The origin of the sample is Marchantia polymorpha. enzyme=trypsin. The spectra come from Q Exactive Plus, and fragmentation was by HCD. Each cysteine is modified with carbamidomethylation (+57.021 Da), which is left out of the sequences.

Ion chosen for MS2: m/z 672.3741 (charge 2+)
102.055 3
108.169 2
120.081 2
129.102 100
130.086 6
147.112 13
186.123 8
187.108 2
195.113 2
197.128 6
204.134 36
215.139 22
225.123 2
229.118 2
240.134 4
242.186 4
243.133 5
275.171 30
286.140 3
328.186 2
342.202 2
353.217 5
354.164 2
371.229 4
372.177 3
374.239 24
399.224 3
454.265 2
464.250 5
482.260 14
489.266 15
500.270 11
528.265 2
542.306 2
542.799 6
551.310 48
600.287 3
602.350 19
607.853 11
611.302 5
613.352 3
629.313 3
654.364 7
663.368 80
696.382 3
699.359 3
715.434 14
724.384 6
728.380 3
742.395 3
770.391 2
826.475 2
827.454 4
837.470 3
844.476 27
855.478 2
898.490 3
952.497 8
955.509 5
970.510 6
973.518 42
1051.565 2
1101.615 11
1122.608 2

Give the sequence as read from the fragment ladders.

The neutral mass is 1342.734 Da for the 2+ precursor at m/z 672.3741.

Take water plus a proton (19.018) as the start and read the y series from the C-terminus:
y1 147.112: +128.094 = K
y2 204.134: +57.022 = G
y3 275.171: +71.037 = A
y4 374.239: +99.068 = V
y5 489.266: +115.027 = D
y6 602.350: +113.084 = L/I
y7 715.434: +113.084 = L/I
y8 844.476: +129.042 = E
y9 973.518: +129.042 = E
y10 1101.615: +128.097 = K
The gap from the last y ion to the whole peptide (MH+) is 242.13, which corresponds to a gap (could be E + L/I, or K + N, in either order)

b series from the N-terminal end, starting value H+ (1.007):
b2 243.133: +242.126 = a gap (could be E + L/I, or K + N, in either order)
b3 371.229: +128.096 = K
b4 500.270: +129.041 = E
b5 629.313: +129.043 = E
b6 742.395: +113.082 = L/I
b7 855.478: +113.083 = L/I
b8 970.510: +115.032 = D

Partial sequence: {242.126}KEELLDVAGK. I and L are not distinguished.

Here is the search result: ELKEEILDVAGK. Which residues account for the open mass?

242.126 = EL (calculated 242.127)
Whole peptide: calculated 1342.734 Da, measured 1342.734.

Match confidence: 99%
Fragment assignments: 129.102 y1-H2O | 663.368 precursor-H2O^2 | 551.310 y10^2 | 973.518 y9 | 204.134 y2 | 275.171 y3 | 844.476 y8 | 374.239 y4 | 215.139 a2 | 602.350 y6 | 489.266 y5 | 715.434 y7 | 482.260 b4-H2O | 147.112 y1 | 1101.615 y10 | 500.270 b4 | 607.853 y11^2 | 952.497 b8-H2O | 186.123 y2-H2O | 724.384 b6-H2O | 970.510 b8 | 130.086 y1-NH3 | 542.799 y10-NH3^2 | 611.302 b5-H2O | 353.217 b3-H2O | 243.133 b2 | 955.509 y9-H2O | 242.186 internal LK | 827.454 y8-NH3 | 371.229 b3 | 629.313 b5 | 742.395 b6 | 837.470 b7-H2O | 399.224 internal LDVA | 372.177 internal EEI | 102.055 a1 | 286.140 internal DVA | 225.123 b2-H2O | 229.118 internal LD | 187.108 y2-NH3 | 542.306 y10-H2O^2 | 354.164 internal EEI-H2O | 342.202 internal ILD | 855.478 b7 | 328.186 internal LDV | 1051.565 b9-H2O | 1122.608 b10-H2O